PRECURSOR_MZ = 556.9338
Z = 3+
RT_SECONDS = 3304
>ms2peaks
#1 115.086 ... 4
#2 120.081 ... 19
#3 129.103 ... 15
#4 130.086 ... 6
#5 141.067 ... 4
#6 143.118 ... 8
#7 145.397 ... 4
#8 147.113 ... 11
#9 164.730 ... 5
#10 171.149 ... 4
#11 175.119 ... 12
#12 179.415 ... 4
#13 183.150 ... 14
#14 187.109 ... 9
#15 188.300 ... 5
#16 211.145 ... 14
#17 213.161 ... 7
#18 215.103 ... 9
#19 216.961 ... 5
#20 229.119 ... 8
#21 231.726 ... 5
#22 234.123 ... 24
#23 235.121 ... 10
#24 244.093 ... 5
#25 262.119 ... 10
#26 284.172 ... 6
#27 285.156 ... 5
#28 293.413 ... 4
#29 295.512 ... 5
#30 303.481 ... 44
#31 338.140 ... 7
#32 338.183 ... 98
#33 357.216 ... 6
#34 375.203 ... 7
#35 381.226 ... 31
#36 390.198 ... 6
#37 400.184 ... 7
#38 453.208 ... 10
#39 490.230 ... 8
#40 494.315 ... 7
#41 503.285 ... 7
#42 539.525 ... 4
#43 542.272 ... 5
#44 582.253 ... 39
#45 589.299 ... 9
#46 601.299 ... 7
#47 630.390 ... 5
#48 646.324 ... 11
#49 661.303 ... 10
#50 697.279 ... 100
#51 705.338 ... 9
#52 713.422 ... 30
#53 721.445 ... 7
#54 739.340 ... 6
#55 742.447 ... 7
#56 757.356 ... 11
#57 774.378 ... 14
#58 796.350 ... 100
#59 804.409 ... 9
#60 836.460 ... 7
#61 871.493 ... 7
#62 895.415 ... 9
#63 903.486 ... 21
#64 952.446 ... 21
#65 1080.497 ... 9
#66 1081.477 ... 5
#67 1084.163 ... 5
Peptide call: NFIDVGAGVVDEDYR
How sure: 0.99
Other possibilities: n/a
Molecular formula: C73H109N19O26 | Mass error: +0.3 ppm | Share of listed intensity explained: 57% | Cleavages seen: 13 of 14 | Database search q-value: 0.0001 | Protein: Deoxyuridine 5'-triphosphate nucleotidohydrolase (dUTPase, Q9V3I1) | Measured neutral mass: 1667.780 Da | Residues the ladder does not order: N1-F2
Peak labels:
imm F 120.08
y1+ 175.12
int DV-CO 187.11
int DV 215.10
int ID 229.12
a2+ 234.12
b2+ 262.12
int VGAG 285.16
y2+ 338.18
b3+ 375.20
y3+ 453.21
b4+ 490.23
y4+ 582.25
b5+ 589.30
b6+ 646.32
y5+ 697.28
b8-NH3+ 757.36
b8+ 774.38
y6+ 796.35
y7+ 895.42
y8+ 952.45
y10+ 1080.50

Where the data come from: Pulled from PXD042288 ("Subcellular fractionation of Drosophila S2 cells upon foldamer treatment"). Organism(s): Drosophila melanogaster. The study examines how synthetic foldamers that mimic double-stranded DNA affect the chromatin-bound proteome, with a focus on interference with the origin recognition complex. Drosophila cells were grown with 10 µM foldamer or without foldamer for 48 h, then separated into subcellular fractions for proteomic comparison. The sample: material: cultured cells; medium: Schneider's Drosophila medium; time: 48 h. The protease here was trypsin. Instrument = Q Exactive HF; fragmentation = HCD.